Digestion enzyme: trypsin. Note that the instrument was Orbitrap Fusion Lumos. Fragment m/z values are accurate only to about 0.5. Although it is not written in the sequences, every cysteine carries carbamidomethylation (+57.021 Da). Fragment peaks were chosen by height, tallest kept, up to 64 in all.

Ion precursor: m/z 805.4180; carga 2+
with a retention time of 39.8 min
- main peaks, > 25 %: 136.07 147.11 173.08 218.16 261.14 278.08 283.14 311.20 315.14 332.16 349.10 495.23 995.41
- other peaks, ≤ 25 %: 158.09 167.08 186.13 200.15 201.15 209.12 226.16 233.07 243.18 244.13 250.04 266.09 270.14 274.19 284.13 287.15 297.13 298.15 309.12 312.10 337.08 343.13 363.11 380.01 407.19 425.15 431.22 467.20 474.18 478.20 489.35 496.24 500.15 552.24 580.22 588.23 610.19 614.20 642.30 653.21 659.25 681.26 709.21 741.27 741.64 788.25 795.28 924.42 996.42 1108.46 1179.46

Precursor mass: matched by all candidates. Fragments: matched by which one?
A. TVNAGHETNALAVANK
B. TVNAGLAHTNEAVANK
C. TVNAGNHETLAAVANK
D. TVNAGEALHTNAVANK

Best fit: A

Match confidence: firm, 99%
Explained peaks:
147.11: y1
173.08: a2
201.15: b2
243.18: y2-H2O
244.13: y2-NH3
261.14: y2
287.15: a3
297.13: b3-H2O
315.14: b3
332.16: y3
425.15: b5-H2O
431.22: y4
552.24: a6
580.22: b6
681.26: a7
709.21: b7
924.42: b9
995.41: b10
996.42: b10 iso1
1108.46: b11
1179.46: b12